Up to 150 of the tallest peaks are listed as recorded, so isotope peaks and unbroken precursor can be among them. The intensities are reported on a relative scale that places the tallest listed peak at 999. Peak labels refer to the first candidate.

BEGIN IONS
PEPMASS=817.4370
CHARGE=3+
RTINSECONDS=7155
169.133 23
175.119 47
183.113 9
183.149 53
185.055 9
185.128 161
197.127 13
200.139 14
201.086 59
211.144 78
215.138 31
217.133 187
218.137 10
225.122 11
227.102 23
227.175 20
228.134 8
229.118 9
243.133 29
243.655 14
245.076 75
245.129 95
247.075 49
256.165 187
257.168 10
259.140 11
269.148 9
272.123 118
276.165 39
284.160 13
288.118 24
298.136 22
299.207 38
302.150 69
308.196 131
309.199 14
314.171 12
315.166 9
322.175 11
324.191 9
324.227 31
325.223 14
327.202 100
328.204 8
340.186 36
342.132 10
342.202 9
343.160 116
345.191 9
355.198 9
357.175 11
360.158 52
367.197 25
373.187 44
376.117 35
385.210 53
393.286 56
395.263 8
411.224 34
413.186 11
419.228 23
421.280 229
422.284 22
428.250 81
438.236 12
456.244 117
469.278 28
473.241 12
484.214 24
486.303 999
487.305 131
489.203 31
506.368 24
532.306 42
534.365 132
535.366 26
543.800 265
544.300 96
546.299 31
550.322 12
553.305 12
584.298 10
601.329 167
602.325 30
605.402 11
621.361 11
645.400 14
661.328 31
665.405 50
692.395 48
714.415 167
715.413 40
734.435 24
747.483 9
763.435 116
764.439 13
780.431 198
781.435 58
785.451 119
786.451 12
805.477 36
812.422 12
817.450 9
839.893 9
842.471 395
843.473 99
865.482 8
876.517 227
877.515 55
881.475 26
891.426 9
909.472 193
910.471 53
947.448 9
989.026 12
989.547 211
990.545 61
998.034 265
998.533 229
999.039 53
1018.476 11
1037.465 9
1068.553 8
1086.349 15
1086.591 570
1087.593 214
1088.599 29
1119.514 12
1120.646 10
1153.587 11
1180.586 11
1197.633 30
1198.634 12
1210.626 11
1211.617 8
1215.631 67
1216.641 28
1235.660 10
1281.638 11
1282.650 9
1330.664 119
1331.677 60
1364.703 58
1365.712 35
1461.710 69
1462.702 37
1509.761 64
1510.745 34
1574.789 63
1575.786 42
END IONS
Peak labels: 486.303 y4 | 1086.591 y10 | 842.471 y8 | 543.800 y10++ | 998.034 y18++ | 998.533 y18++ 13C | 421.280 internal PPLI | 876.517 b9 | 1087.593 y10 13C | 989.547 y9 | 217.133 internal PF-CO | 256.165 b3 | 601.329 y5 | 714.415 y6 | 185.128 b2 | 534.365 internal PPLIL | 308.196 internal PPL | 487.305 y4 13C | 785.451 y7 | 1330.664 y12 | 272.123 internal AAE | 456.244 b5 | 763.435 b8 | 327.202 b4 | 843.473 y8 13C | 544.300 y10++ 13C | 245.129 internal PF | 428.250 a5 | 211.144 internal PL | 245.076 internal DE | 1461.710 y13 | 302.150 internal PFG | 1215.631 y11 | 1574.789 y14 | 990.545 y9 13C | 1331.677 y12 13C | 201.086 internal AE | 1364.703 b13 | 877.515 b9 13C | 183.149 internal PL-CO | 385.210 internal LAAE | 999.039 y18++ 13C2 | 360.158 internal LMD | 665.405 internal PPLILM | 247.075 internal MD | 175.119 y1 | 373.187 internal PFGA | 1575.786 y14 13C | 715.413 y6 13C | 276.165 y2 | 299.207 a4 | 1462.702 y13 13C | 1365.712 b13 13C | 376.117 internal MDE | 324.227 internal PLI | 489.203 internal LMDE | 215.138 internal IT | 1197.633 y11-H2O | 1088.599 y10 13C2 | 1216.641 y11 13C | 469.278 y4-NH3 | 535.366 internal PPLIL 13C | 227.102 internal EP | 422.284 internal PPLI 13C | 227.175 internal LI | 243.655 y4++ | 309.199 internal PPL 13C | 197.127 internal IT-H2O | 764.439 b8 13C | 786.451 y7 13C | 1198.634 y11-H2O 13C | 473.241 internal ILMD | 438.236 b5-H2O | 989.026 y18-H2O++ | 357.175 internal GALD | 259.140 y2-NH3 | 1120.646 b11 | 218.137 internal PF-CO 13C | 1235.660 b12 | 257.168 b3 13C | 342.132 internal DEP | 584.298 y5-NH3 | 229.118 internal LD | 328.204 b4 13C
Peptide: ALAAEPPLILMDEPFGALDPITR
Conf.: 0.99
Mods: none; Chemical formula: C112H180N26O33S; Precursor error: -1.4 ppm; Backbone bonds with an ion: 18 of 22; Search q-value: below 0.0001; Precursor neutral mass: 2449.289 Da

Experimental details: Organisms in this study: Escherichia coli and Bacillus subtilis subsp. subtilis 6051-HGW. Sample conditions: strain: ATCC 6051; material: cells; medium: Bacillus minimal medium with glucose; treatment: glucose-2-13C labeling; dose: 0% 13C2 glucose (natural abundance). Digestion was done with trypsin. The instrument was Q Exactive Plus, and the fragmentation method was HCD.